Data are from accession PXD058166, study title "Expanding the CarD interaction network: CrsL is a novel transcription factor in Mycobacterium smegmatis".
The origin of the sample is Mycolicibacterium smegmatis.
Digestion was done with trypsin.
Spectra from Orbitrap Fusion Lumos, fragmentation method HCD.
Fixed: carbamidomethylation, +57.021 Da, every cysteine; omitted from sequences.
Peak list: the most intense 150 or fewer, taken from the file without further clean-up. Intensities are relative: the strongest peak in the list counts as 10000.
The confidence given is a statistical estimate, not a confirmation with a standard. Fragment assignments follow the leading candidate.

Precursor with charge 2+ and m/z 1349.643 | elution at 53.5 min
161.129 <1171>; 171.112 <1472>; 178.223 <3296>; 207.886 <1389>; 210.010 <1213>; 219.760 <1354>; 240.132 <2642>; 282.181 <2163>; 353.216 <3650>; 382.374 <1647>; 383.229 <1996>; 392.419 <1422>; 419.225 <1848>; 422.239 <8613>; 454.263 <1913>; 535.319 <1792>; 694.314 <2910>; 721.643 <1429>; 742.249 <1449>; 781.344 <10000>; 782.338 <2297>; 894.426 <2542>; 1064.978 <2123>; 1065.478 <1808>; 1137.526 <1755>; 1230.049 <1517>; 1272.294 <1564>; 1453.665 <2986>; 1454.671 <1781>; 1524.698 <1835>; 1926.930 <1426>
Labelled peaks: 419.225 is y4; 694.314 is y6 +GW[Dioxidation]; 781.344 is y7 +S; 894.426 is y8 +I; 1453.665 is y13; 1524.698 is y14 +A; 171.112 is b2 +VA; 240.132 is b3-H2O; 353.216 is b4-H2O; 1454.671 is y13 iso1
Peptide matches:
1. VASISLPTSCASAGTQCLISGW[Dioxidation]GNTK (40%)